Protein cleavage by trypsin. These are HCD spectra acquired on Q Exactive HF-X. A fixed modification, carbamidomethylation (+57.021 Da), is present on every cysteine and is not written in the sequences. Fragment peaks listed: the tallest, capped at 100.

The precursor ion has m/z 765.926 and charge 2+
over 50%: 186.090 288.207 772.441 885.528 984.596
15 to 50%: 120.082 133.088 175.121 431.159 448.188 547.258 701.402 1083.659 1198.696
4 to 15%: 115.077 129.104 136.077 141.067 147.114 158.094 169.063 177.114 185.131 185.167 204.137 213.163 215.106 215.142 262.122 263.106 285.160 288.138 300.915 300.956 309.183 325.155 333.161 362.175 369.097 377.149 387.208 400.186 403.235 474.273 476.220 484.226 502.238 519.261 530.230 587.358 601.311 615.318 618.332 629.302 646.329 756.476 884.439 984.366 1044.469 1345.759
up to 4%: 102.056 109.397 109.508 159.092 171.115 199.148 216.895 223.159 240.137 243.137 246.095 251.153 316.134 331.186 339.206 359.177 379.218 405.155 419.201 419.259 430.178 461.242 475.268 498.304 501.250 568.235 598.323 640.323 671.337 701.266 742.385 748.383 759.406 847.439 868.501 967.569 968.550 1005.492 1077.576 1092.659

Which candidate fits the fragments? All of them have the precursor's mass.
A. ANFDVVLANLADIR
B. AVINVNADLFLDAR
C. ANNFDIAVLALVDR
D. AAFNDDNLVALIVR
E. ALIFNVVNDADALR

Answer: A
b and y ions matched to peaks: 18 for A, 3 for B, 3 for C, 1 for D and 4 for E.

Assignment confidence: secure, 99%
Peak annotations: y1 = 175.121 | y2 = 288.207 | y3 = 403.235 | y4 = 474.273 | y5 = 587.358 | y6 = 701.402 | y7 = 772.441 | y8 = 885.528 | y9 = 984.596 | y10 = 1083.659 | y11 = 1198.696 | y12 = 1345.759 | b2 = 186.090 | b3 = 333.161 | b4 = 448.188 | b5 = 547.258 | b6 = 646.329 | b7 = 759.406 | y8-NH3 = 868.501 | y9-NH3 = 967.569 | b2-NH3 = 169.063 | b3-NH3 = 316.134 | b4-H2O = 430.178 | b4-NH3 = 431.159 | b5-NH3 = 530.230 | b6-NH3 = 629.302 | b7-NH3 = 742.385 | a2 = 158.094 | a5 = 519.261 | a6 = 618.332 | internal LA = 185.131 | internal VL-CO = 185.167 | internal VV = 199.148 | internal VL = 213.163 | internal DV = 215.106 | internal NF = 262.122 | internal FD = 263.106 | internal FDV = 362.175 | internal NFD = 377.149 | internal FDVV = 461.242 | internal NFDV = 476.220 | Imm-F = 120.082